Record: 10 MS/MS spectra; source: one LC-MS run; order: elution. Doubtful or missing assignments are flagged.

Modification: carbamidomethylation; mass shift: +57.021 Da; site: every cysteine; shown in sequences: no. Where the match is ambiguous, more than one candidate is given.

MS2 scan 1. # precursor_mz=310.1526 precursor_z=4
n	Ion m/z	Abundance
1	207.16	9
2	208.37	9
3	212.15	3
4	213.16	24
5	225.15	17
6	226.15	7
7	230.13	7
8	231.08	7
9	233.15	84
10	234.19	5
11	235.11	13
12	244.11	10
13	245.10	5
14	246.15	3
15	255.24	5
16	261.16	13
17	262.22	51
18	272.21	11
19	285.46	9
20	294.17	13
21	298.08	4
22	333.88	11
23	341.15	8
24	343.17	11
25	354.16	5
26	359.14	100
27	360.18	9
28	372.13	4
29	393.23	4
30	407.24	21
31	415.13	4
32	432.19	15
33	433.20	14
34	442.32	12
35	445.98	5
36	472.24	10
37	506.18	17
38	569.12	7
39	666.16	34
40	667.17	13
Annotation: 666.16 [y5] | 407.24 [a4] | 432.19 [y3] | 667.17 [y5 isotope] | 272.21 [y2] | 333.88 [y5 2+] | 569.12 [y4] | 445.98 [y7 2+] | 415.13 [y3-NH3]
Peptide call: SLFSHPHCPR, probable, 90%

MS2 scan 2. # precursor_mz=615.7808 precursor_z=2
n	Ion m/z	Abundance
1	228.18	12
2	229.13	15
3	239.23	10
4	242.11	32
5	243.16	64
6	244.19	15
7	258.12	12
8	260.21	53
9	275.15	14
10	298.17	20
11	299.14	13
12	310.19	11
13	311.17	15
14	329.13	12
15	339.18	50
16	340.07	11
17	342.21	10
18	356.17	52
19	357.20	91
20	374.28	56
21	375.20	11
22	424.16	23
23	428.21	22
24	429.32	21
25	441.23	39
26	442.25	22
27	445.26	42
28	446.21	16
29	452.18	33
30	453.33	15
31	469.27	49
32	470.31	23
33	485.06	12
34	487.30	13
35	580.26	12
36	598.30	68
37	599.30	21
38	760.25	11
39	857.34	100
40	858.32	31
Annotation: 857.34 [y7] | 357.20 [b4-NH3] | 243.16 [b3] | 374.28 [b4] | 356.17 [b4-H2O] | 858.32 [y7 isotope] | 375.20 [b4 isotope] | 760.25 [y6]
Peptide call: GANMPNENIDR, probable, 90%

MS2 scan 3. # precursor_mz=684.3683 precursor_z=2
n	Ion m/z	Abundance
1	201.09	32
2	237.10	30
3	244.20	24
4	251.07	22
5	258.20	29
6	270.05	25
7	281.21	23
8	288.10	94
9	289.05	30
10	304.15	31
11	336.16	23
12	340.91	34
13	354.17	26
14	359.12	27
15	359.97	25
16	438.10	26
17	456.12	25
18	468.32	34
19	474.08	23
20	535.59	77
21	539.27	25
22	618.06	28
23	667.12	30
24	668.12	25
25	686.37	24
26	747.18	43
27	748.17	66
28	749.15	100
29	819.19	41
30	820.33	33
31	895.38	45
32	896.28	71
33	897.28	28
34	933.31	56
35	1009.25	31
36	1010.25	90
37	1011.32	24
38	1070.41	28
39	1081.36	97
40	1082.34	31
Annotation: 535.59 [y9 2+] | 819.19 [y7] | 468.32 [b9 2+] | 304.15 [y2] | 281.21 [b3-H2O]
Peptide call: KAVHLSDLAEER, possible, 60% / something unlisted, possible, 40%

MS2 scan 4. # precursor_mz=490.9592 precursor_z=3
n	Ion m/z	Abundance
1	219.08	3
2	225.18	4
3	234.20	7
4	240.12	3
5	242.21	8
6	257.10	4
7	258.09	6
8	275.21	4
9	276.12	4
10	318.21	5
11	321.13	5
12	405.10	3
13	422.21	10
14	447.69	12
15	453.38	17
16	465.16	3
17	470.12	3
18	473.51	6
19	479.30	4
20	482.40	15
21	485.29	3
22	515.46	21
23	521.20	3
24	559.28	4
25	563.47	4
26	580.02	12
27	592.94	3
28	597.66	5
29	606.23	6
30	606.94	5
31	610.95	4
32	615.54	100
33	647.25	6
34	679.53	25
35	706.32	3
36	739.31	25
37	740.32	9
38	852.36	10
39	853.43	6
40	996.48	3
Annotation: 615.54 [y12 2+] | 679.53 [y13 2+] | 515.46 [y10 2+] | 453.38 [y13 3+] | 580.02 [y11 2+] | 422.21 [y4] | 242.21 [b2] | 234.20 [y2] | 647.25 [y7] | 321.13 [y3] | 479.30 [y5] | 225.18 [b2-NH3] | 240.12 [y5 2+]
Peptide call: LKAELRLPAGTSSK, confident, 99%

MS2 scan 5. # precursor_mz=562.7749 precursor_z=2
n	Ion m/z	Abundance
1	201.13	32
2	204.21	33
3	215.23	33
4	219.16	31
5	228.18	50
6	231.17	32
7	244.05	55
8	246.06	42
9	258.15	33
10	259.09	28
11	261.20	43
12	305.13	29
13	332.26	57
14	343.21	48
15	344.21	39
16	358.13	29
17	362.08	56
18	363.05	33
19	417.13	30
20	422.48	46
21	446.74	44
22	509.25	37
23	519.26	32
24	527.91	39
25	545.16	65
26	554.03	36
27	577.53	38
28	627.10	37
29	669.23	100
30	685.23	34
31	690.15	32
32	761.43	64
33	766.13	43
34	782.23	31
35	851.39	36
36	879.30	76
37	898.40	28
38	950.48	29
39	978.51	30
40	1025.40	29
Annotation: 669.23 [y5] | 362.08 [y3] | 343.21 [b3] | 261.20 [y2] | 509.25 [y4] | 554.03 [parent-H2O 2+] | 215.23 [b2] | 782.23 [y6] | 978.51 [b8] | 950.48 [a8] | 1025.40 [y8]
Peptide call: VDQICFTNK, confident, 99%

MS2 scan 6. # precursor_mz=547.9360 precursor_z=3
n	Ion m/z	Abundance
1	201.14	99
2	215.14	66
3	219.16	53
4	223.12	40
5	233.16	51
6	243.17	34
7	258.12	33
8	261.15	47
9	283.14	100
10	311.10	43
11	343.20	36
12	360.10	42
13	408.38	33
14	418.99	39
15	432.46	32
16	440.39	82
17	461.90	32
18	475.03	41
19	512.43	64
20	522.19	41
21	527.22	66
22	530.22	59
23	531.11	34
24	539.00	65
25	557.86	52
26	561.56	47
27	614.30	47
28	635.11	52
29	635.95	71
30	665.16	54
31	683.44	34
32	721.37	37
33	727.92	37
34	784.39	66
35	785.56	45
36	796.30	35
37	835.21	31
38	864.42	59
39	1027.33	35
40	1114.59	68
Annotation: 201.14 [b2] | 1114.59 [y9] | 864.42 [y7] | 665.16 [y11 2+] | 557.86 [y9 2+] | 614.30 [y10 2+] | 721.37 [y12 2+] | 1027.33 [y8]
Peptide call: SLLTLSYSDEDKDR, probable, 90%

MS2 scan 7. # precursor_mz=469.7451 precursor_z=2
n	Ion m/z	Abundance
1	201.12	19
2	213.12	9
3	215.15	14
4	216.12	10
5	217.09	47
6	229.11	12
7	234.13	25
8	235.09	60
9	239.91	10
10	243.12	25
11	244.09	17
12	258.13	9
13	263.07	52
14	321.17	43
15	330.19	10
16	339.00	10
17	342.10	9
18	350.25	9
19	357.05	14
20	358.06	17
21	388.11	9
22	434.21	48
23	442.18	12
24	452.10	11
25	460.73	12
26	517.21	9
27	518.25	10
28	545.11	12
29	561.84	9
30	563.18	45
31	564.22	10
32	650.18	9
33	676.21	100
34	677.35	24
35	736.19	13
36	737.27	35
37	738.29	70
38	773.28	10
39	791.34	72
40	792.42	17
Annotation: 676.21 [y6] | 791.34 [y7] | 235.09 [a2] | 263.07 [b2] | 434.21 [y4] | 563.18 [y5] | 321.17 [y3] | 234.13 [y2] | 677.35 [y6 isotope] | 358.06 [b3-H2O] | 460.73 [parent-H2O 2+] | 564.22 [y5 isotope]
Peptide call: FDLELSSK, confident, 99%

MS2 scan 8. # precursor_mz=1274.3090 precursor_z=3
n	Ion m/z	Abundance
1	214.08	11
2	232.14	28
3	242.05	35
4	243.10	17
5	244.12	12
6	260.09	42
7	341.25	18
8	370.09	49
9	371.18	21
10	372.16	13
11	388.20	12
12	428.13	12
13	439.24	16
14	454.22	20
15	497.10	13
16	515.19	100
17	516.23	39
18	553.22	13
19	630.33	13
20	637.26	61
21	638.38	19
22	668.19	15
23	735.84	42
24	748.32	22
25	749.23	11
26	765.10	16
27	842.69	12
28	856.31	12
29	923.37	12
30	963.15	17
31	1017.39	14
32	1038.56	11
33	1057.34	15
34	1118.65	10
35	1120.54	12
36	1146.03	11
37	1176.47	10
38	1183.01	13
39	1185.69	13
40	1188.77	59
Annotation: 637.26 [y5] | 370.09 [b3-H2O] | 260.09 [b2] | 735.84 [y12 2+] | 242.05 [b2-H2O] | 232.14 [a2] | 748.32 [y6-NH3] | 638.38 [y5 isotope] | 439.24 [y3] | 1017.39 [y8] | 388.20 [b3] | 1120.54 [y20 2+] | 749.23 [y6-NH3 isotope] | 1038.56 [b10-NH3]
Peptide call: QMKPGSVIVDVAIDQGGIVETVDHITTHDQPTYEK, probable, 90%

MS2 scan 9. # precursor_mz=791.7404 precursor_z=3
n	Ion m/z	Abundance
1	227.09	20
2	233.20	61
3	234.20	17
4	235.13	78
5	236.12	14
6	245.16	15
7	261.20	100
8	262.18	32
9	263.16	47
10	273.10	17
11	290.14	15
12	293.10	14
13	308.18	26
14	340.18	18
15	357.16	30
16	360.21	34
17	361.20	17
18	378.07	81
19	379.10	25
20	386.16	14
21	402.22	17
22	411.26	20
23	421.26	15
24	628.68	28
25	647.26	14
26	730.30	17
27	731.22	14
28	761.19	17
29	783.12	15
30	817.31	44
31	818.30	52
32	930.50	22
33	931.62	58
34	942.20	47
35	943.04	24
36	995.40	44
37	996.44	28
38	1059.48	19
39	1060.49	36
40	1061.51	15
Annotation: 378.07 [b3] | 235.13 [a2] | 263.16 [b2] | 942.20 [y17 2+] | 995.40 [y9] | 996.44 [y9 isotope] | 628.68 [y17 3+] | 379.10 [b3 isotope] | 273.10 [y2-NH3] | 761.19 [y7] | 245.16 [b2-H2O] | 290.14 [y2] | 386.16 [y3-NH3]
Peptide call: DFDLPELAVHLQPHGAVMIDR, probable, 90%

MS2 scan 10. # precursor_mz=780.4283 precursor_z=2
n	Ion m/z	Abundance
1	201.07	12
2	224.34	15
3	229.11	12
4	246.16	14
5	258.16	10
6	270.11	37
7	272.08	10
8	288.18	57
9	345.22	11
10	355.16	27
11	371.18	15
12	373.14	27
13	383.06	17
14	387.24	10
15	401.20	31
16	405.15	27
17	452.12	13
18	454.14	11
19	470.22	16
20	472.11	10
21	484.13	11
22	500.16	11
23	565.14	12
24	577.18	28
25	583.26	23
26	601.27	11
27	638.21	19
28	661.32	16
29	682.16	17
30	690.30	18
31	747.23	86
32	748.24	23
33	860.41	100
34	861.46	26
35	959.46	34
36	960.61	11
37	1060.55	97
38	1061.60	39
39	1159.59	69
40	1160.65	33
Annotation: 860.41 [y8] | 1060.55 [y10] | 747.23 [y7] | 1159.59 [y11] | 288.18 [b3 or y2-H2O] | 1061.60 [y10 isotope] | 270.11 [b3-H2O] | 959.46 [y9] | 1160.65 [y11 isotope] | 401.20 [b4] | 577.18 [y5] | 373.14 [a4] | 405.15 [y3] | 861.46 [y8 isotope] | 583.26 [b6-H2O] | 748.24 [y7 isotope] | 690.30 [y6] | 383.06 [b4-H2O] | 960.61 [y9 isotope] | 601.27 [b6] | 500.16 [b5] | 387.24 [y3-H2O]
Peptide call: ESAIVTVIGLGDVMR, confident, 99%

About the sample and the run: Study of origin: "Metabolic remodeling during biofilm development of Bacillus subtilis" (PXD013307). Taxonomy: Bacillus subtilis subsp. subtilis NCIB 3610 = ATCC 6051 = DSM 10. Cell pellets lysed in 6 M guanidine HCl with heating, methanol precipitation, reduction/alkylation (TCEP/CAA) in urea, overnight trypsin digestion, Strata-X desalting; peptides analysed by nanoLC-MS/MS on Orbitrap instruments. Recorded for this sample: strain: NCIB 3610; material: pellicle biofilm cells; time: 28 h. Digest: trypsin. Fragmentation | HCD. The fragment scans are low resolution (about ±0.5 m/z).